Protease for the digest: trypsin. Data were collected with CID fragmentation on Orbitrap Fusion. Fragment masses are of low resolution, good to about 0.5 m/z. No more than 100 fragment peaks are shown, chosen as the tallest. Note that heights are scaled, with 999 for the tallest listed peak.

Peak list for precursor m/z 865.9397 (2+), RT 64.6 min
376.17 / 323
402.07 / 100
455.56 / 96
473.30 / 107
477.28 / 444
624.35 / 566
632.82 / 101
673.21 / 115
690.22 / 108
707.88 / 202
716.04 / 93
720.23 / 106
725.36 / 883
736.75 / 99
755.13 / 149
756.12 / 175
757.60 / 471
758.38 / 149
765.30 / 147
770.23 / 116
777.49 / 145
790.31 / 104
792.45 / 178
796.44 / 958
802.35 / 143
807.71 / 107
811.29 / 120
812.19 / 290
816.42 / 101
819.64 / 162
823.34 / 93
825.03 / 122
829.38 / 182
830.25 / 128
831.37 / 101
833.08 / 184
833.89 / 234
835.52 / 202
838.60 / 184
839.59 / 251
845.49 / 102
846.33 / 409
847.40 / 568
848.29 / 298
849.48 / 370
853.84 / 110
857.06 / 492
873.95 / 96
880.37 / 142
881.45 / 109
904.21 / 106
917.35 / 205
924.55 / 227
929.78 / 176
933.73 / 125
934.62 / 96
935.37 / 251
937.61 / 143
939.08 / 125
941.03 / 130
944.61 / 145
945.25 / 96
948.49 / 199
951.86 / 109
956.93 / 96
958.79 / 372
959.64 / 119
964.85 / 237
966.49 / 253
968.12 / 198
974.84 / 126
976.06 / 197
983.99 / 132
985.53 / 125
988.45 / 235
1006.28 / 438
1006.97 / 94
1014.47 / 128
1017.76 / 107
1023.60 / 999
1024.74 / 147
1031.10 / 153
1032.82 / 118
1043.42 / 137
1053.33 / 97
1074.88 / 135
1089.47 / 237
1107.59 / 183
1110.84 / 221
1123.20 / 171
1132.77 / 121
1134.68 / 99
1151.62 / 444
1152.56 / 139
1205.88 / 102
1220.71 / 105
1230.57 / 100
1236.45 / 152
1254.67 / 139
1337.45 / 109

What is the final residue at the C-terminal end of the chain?
Lysine [K].

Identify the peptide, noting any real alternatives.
{"FGSC[Carbamidomethyl]QQGVAATFTK[TMT6plex]": "99%"}

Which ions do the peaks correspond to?
y1 (376.17) | y2 (477.28) | y3 (624.35) | b6-H2O (690.22) | y4 (725.36) | b7 (765.30) | y5 (796.44) | b8-H2O (846.33) | y6-H2O (849.48) | parent-H2O++ (857.06) | b9-H2O (917.35) | b9 (935.37) | y7-H2O (948.49) | y7 (966.49) | b10 (1006.28) | y8 (1023.60) | y8 isotope (1024.74) | b11-H2O (1089.47) | y9 (1151.62) | y9 isotope (1152.56)

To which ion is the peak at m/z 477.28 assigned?
m/z 477.28 is identified as y2, representing the last 2 residues (TK), charge 1+.

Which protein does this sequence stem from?
Integrin alpha-6 (ITGA6, P23229), residues 185 to 198.

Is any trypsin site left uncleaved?
The peptide contains none.

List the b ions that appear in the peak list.
b7, b9 and b10.